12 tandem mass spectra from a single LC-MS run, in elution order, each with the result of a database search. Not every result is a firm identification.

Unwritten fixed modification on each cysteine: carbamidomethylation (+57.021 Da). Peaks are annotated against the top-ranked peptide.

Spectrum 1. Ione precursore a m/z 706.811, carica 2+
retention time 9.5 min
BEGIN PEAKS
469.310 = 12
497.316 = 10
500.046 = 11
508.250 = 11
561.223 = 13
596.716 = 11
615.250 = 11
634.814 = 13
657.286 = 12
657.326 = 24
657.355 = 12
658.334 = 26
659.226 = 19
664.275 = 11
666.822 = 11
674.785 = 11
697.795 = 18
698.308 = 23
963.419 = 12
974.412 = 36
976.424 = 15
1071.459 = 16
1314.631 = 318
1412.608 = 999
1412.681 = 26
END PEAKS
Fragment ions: none made
Proposed sequence: unknown

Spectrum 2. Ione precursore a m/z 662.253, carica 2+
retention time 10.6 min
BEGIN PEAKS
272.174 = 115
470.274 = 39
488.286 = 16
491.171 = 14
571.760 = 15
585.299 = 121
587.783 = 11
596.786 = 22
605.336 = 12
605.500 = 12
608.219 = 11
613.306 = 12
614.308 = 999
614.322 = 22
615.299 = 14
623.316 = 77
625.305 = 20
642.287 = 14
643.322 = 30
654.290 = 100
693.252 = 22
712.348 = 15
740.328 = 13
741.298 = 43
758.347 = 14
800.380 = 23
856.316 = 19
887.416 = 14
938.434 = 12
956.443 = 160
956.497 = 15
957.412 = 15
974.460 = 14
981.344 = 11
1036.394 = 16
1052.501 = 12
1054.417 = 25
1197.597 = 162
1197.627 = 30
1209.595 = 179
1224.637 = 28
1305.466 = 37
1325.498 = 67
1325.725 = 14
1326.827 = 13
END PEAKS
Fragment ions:
491.171 → y7^2
693.252 → y5
981.344 → y7
Proposed sequence: QDVCQSY[Phospho]SEK
Probability: 0.30
Also possible: QDVCQS[Phospho]YSEK (prob. 0.15); QDVCQSYS[Phospho]EK (prob. 0.15)

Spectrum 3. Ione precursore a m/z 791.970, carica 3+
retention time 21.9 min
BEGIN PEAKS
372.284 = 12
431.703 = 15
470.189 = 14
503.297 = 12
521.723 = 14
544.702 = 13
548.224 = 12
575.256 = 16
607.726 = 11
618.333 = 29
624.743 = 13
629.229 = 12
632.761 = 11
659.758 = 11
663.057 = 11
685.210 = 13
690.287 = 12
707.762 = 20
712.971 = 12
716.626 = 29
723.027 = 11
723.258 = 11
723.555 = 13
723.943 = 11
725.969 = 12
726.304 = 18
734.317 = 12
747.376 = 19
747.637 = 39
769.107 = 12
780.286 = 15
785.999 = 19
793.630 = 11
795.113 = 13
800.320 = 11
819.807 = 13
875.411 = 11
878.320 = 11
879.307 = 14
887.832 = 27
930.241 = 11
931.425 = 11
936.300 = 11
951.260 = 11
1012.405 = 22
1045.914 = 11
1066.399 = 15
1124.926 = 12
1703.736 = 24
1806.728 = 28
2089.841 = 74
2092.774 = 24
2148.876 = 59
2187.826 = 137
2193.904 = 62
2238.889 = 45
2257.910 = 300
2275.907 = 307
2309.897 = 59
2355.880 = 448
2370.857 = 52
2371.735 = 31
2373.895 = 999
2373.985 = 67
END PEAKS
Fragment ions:
431.703 → y7^2
470.189 → b5
503.297 → y4
575.256 → y10-98^2
618.333 → y5
632.761 → y11-98^2
707.762 → b13-98^2
747.376 → y6
819.807 → y13^2
931.425 → y8-98
936.300 → b16^2
1012.405 → b9
1806.728 → y15-98
2089.841 → y18-98
2187.826 → y18
2373.895 → p
Proposed sequence: EGPGEEHFEDM[Oxidation]AS[Phospho]DEDMKPK
Probability: 0.90
Also possible: none
Formula: C94H141N24O42PS2
Residues whose order the peaks leave open: E1-G2, P3-E5, E6-H7, F8-E9, D10-S13, M17-K20

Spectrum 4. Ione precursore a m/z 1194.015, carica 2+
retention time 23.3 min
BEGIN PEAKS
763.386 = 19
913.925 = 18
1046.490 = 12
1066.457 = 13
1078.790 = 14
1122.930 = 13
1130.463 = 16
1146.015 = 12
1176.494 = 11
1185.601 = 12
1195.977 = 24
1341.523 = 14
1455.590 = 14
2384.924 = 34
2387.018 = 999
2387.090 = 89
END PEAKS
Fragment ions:
763.386 → y6
1046.490 → y9
1066.457 → b9
1341.523 → b11
2387.018 → p
Proposed sequence: KPESPY[Phospho]GNLCDAPDS[Phospho]PRPVK
Probability: 0.35
Also possible: KPES[Phospho]PYGNLCDAPDS[Phospho]PRPVK (prob. 0.25)

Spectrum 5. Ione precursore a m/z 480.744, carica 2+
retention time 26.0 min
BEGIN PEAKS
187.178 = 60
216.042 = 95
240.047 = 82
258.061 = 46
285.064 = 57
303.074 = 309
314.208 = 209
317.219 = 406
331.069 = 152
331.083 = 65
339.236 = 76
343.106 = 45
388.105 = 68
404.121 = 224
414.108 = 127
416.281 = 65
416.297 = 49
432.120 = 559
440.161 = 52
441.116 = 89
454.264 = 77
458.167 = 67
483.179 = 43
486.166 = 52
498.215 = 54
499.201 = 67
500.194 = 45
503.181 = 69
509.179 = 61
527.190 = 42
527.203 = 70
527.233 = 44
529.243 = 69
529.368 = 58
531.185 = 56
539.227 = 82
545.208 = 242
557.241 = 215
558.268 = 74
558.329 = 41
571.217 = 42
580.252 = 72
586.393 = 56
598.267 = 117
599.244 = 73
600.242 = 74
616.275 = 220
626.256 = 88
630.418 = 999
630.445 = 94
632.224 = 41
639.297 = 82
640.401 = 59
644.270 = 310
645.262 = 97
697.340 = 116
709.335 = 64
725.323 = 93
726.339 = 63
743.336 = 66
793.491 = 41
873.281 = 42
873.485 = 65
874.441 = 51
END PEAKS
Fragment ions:
216.042 → imm Y(ph)
303.074 → a2
314.208 → int(TLV)
317.219 → y3
331.069 → b2
404.121 → a3
414.108 → b3-18
416.281 → y4
432.120 → b3
440.161 → int(Y[Phospho]TL-18)
458.167 → int(Y[Phospho]TL)
527.190 → b4-18
529.368 → y5
545.208 → b4
557.241 → int(Y[Phospho]TLV)
616.275 → a5
626.256 → b5-18
630.418 → y6
644.270 → b5
725.323 → b6-18
743.336 → b6
Proposed sequence: SY[Phospho]TLVVAK
Probability: 0.99
Also possible: none
Formula: C41H70N9O15P
Residues whose order the peaks leave open: S1-Y2, A7-K8

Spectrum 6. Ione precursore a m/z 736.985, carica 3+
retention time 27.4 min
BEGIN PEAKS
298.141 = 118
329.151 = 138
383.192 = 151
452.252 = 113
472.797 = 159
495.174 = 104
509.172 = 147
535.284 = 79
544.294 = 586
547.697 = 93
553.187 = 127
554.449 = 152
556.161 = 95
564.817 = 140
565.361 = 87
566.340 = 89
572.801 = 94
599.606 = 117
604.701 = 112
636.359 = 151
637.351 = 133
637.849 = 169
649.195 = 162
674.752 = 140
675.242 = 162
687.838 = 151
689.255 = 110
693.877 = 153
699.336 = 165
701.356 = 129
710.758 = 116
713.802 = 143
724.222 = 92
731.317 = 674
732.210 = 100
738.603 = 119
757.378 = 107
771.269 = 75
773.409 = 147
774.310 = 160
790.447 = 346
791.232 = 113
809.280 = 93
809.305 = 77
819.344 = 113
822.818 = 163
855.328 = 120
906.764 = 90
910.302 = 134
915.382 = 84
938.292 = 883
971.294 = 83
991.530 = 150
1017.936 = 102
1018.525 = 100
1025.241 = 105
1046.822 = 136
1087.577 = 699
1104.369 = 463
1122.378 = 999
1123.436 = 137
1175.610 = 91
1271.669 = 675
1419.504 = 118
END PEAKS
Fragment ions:
298.141 → int(PEA)
452.252 → y4
509.172 → b8-18^2
535.284 → y10-18^2
544.294 → y10^2
674.752 → b11^2
731.317 → p-17^3
790.447 → y7
791.232 → b6-18
822.818 → b14^2
910.302 → a7
938.292 → b7
1087.577 → y10
1104.369 → b9-18
1122.378 → b9
1271.669 → y12
1419.504 → b12
Proposed sequence: HY[Phospho]SPEDEPSPEAQPIAAYK
Probability: 0.90
Also possible: none
Formula: C95H138N23O36P
Residues whose order the peaks leave open: H1-E7, P8-S9, P10-E11, Q13-P14, A16-K19

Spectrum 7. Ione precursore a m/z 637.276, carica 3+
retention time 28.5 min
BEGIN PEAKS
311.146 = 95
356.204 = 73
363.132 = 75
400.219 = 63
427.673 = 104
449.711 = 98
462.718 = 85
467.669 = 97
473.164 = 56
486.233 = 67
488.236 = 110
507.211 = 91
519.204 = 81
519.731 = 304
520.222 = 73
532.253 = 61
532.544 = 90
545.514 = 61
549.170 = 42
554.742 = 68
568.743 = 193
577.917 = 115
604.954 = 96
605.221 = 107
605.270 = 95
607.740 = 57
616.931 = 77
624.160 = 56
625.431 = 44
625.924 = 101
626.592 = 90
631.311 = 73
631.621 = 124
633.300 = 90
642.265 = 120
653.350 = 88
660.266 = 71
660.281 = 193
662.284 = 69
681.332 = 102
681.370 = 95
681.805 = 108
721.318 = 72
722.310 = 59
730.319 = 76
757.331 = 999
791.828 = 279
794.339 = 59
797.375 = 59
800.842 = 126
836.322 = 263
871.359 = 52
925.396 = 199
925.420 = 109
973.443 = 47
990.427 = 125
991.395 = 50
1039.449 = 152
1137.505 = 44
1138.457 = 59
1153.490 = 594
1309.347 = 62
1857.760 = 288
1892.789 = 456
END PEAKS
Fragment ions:
427.673 → y6-17^2
473.164 → int(DENN)
520.222 → b8^2
568.743 → b9-17^2
642.265 → y4-18
660.281 → y4
681.332 → b5
757.331 → y5
791.828 → y12-17^2
871.359 → y6
925.396 → b7
1039.449 → b8
1153.490 → b9
Proposed sequence: YFDRVDENNPEY[Phospho]LR
Probability: 0.90
Also possible: none
Formula: C81H117N22O30P
Residues whose order the peaks leave open: Y1-V5, D6-E7, E11-R14

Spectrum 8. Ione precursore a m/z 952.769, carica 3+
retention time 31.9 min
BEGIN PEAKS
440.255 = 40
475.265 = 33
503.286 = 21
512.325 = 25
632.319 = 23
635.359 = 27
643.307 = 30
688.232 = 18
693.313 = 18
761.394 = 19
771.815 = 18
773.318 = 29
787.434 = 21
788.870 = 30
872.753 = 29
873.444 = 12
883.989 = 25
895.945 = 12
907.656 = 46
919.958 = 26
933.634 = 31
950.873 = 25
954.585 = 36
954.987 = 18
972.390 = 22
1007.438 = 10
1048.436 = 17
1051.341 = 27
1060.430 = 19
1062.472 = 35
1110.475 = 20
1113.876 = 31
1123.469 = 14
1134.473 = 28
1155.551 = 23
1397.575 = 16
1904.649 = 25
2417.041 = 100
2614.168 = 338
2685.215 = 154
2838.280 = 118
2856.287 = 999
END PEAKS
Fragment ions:
440.255 → b5
475.265 → y5
761.394 → y8
788.870 → y15^2
1048.436 → b20^2
1060.430 → y20^2
2417.041 → y23
2856.287 → p
Proposed sequence: ATAPVPTVGEGY[Phospho]GYGHESELSQASAAAR
Probability: 0.50
Also possible: none

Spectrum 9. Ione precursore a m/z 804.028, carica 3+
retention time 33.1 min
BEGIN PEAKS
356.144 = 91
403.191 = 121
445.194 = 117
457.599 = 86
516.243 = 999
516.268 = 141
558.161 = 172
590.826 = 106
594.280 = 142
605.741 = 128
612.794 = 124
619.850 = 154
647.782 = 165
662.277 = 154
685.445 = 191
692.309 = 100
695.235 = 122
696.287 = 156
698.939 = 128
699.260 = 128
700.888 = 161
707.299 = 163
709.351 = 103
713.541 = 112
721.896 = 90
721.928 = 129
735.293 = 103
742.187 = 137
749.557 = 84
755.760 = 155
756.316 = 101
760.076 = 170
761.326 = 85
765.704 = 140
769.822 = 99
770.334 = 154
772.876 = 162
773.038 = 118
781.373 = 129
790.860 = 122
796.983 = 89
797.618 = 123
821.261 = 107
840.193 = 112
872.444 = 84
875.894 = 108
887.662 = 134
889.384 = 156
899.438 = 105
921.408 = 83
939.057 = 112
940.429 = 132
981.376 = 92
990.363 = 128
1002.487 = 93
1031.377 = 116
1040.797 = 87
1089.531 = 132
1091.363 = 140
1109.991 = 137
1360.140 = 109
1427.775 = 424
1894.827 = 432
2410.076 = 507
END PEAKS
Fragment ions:
445.194 → int(DISE)
516.243 → y4
612.794 → b12-98^2
696.287 → b13-18^2
769.822 → b14^2
872.444 → y8
889.384 → b17-18^2
1109.991 → b21-17^2
1894.827 → b18
2410.076 → p
Proposed sequence: S[Phospho]RQPSGAGLCDISEGTVVPEDR
Probability: 0.30
Also possible: SRQPS[Phospho]GAGLCDISEGTVVPEDR (prob. 0.20); SRQPSGAGLCDIS[Phospho]EGTVVPEDR (prob. 0.05)

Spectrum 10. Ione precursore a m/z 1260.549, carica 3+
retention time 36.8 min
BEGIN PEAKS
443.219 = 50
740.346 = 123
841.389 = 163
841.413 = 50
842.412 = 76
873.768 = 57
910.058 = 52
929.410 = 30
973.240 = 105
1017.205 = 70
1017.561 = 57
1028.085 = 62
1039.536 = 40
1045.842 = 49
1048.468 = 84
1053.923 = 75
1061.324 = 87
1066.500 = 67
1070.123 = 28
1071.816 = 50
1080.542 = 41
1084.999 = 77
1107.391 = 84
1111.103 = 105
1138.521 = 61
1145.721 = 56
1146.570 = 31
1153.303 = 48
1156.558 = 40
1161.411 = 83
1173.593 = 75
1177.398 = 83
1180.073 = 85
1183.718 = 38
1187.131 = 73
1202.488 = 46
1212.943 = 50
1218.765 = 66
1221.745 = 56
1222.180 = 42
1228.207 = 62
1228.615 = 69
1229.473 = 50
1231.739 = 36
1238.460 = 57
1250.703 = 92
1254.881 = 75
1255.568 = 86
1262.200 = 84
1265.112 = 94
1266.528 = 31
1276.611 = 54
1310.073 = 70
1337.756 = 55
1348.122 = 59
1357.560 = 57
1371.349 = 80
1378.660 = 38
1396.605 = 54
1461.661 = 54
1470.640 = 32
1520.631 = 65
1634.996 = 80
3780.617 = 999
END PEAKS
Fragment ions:
443.219 → b4
740.346 → b7
841.389 → b8
1066.500 → b10
1254.881 → p-17^3
1357.560 → y25^2
1378.660 → b13
1520.631 → y28^2
Proposed sequence: IEEAPEATPQPSQPGPSS[Phospho]PISLSAEEENAEGEVS[Phospho]R
Probability: 0.25
Also possible: IEEAPEATPQPSQPGPSSPISLS[Phospho]AEEENAEGEVS[Phospho]R (prob. 0.10); IEEAPEATPQPSQPGPSSPIS[Phospho]LSAEEENAEGEVS[Phospho]R (prob. 0.10); IEEAPEATPQPSQPGPS[Phospho]SPISLSAEEENAEGEVS[Phospho]R (prob. 0.05)

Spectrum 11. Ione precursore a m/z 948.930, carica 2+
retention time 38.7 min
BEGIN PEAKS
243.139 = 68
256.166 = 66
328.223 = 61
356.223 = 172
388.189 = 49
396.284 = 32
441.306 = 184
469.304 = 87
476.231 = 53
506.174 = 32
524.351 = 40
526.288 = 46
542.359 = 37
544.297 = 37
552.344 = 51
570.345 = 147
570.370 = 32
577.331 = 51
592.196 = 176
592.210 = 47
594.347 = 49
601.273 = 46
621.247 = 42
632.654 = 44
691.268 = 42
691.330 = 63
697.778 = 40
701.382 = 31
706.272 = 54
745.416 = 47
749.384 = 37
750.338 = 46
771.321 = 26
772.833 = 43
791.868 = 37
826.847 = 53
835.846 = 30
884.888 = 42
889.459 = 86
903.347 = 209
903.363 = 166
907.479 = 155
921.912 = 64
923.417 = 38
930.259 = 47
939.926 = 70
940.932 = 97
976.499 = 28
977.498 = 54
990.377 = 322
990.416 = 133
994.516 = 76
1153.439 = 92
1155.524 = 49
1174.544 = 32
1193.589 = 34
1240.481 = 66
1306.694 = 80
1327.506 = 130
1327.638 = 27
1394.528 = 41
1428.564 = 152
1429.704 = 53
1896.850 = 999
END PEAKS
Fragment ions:
328.223 → a3
356.223 → b3
441.306 → a4
469.304 → b4
552.344 → b5-18
570.345 → b5
592.196 → y4
691.268 → y5
706.272 → y12-17^2
771.321 → y13^2
826.847 → y14-18^2
835.846 → y14^2
889.459 → b8-18
903.347 → y7
907.479 → b8
939.926 → p-18^2
976.499 → b9-18
990.377 → y8
994.516 → b9
1153.439 → y9
1240.481 → y10
1327.506 → y11
1428.564 → y12
1896.850 → p
Proposed sequence: LLELTSSYSPDVSDY[Phospho]K
Probability: 0.99
Also possible: none
Formula: C81H126N17O33P
Residues whose order the peaks leave open: P10-D11, S13-K16

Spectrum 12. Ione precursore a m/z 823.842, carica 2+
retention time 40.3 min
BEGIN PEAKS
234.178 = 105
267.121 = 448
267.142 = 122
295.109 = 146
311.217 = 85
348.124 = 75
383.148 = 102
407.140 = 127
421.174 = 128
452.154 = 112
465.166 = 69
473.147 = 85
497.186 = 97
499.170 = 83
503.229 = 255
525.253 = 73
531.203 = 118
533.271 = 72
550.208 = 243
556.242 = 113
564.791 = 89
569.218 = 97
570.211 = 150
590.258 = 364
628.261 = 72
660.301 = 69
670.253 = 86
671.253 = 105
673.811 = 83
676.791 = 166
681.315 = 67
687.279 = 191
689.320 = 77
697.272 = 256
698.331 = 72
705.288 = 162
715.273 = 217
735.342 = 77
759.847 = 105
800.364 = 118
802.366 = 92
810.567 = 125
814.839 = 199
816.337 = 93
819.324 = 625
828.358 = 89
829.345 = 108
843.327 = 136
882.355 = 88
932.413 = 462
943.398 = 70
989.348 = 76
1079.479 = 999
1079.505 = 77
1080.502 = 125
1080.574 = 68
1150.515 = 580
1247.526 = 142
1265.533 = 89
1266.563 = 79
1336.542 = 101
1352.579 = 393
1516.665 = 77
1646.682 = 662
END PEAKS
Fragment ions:
267.121 → a2
295.109 → b2
421.174 → int(SDAF)
503.229 → y3
590.258 → y4
676.791 → y11^2
687.279 → y5-18
697.272 → b6-18
705.288 → y5
715.273 → b6
800.364 → a7
814.839 → p-18^2
819.324 → y6
828.358 → b7
932.413 → y7
1079.479 → y8
1150.515 → y9
1247.526 → y10-18
1265.533 → y10
1352.579 → y11
1646.682 → p
Proposed sequence: MYSDAFLNDSY[Phospho]LK
Probability: 0.99
Also possible: none
Formula: C71H104N15O26PS
Residues whose order the peaks leave open: M1-Y2, Y11-K13

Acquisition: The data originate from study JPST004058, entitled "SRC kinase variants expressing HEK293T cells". Taxon: Homo sapiens. Sample conditions: strain: HEK293T; material: cell lysate; extract: TiO2 phosphopeptide enrichment. For digestion, trypsin was used.